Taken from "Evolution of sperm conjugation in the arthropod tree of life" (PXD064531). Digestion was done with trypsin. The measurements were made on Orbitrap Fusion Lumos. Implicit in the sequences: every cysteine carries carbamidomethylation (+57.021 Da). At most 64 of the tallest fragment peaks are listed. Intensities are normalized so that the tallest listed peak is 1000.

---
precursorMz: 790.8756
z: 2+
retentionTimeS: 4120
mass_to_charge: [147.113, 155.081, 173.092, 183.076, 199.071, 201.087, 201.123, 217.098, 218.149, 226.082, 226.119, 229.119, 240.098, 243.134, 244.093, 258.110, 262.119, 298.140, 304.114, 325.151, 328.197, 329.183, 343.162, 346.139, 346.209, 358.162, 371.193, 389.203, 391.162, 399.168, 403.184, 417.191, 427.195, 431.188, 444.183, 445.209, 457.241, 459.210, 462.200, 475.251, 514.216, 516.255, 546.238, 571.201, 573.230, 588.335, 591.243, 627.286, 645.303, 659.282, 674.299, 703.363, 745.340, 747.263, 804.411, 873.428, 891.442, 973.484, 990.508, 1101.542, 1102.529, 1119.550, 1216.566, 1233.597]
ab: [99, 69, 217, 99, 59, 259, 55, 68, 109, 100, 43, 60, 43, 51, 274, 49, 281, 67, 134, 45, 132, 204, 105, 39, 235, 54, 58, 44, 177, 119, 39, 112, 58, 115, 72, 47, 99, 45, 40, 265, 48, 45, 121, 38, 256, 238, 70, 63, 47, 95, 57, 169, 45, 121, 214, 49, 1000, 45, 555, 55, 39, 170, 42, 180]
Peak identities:
147.11: y1
173.09: a2
183.08: b2-H2O
201.09: b2
201.12: y2-NH3
218.15: y2
226.08: internal NE-H2O
229.12: internal EV
240.10: internal EQ-H2O
243.13: internal LE
244.09: internal NE
258.11: internal EQ
262.12: internal FN
304.11: internal STD
325.15: internal NEV-H2O
328.20: y3-H2O
329.18: y3-NH3
343.16: internal NEV
346.21: y3
358.16: internal DLE
371.19: internal LEQ
391.16: internal FNE
403.18: internal VSTD
444.18: b4-H2O
457.24: y4-H2O
459.21: internal TDLE
462.20: b4
475.25: y4
573.23: b5-H2O
588.34: y5
591.24: b5
703.36: y6
804.41: y7
873.43: y8-H2O
891.44: y8
973.48: y9-NH3
990.51: y9
1101.54: y10-H2O
1102.53: y10-NH3
1119.55: y10
1216.57: y11-NH3
1233.60: y11
Suggested sequence: EAFNEVSTDLEQAK (99%)
Error: +0.0 ppm
Bonds covered: 12 of 13
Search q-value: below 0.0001
From protein: Proline dehydrogenase (g.11201, A0A1B6GEX6)
Protein positions: 429-442
Precursor neutral mass: 1579.737 Da